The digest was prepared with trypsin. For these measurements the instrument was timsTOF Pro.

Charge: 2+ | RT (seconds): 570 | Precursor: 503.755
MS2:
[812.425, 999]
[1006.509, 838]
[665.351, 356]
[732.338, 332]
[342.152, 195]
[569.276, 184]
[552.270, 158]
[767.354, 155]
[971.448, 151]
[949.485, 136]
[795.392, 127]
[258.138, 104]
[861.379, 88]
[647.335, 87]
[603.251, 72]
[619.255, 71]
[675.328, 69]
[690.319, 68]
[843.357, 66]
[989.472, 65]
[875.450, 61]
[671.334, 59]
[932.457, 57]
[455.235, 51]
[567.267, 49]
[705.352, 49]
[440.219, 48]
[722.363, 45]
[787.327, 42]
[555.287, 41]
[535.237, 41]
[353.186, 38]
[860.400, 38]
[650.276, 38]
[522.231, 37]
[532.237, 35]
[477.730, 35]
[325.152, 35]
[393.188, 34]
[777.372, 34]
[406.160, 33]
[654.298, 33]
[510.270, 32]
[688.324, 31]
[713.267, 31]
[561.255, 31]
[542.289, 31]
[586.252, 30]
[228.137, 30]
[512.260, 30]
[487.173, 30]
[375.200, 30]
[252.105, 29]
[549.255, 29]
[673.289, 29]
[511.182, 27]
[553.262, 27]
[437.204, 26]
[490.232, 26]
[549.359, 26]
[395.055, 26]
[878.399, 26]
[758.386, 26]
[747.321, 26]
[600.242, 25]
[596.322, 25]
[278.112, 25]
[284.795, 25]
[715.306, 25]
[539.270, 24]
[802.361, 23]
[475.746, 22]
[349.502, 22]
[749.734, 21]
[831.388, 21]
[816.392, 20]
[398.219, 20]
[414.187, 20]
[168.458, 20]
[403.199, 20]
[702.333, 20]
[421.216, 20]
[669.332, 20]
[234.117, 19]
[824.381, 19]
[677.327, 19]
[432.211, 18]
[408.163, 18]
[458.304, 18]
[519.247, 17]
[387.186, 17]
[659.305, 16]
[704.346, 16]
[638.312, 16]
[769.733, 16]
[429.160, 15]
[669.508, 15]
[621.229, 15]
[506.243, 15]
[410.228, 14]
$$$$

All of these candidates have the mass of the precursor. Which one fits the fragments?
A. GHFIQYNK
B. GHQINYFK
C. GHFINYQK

C: GHFINYQK. Per candidate, the matched b and y ions number 7 for A, 3 for B and 9 for C.

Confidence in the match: secure
Fragment ions: 812.425: y6, 665.351: y5, 732.338: b6, 342.152: b3, 569.276: b5, 552.270: y4, 949.485: y7, 795.392: y6-NH3, 258.138: y2-NH3, 843.357: b7-NH3, 932.457: y7-NH3, 455.235: b4, 535.237: y4-NH3, 860.400: b7, 375.200: internal FIN, 278.112: internal NY, 715.306: b6-NH3, 519.247: internal INYQ, 704.346: a6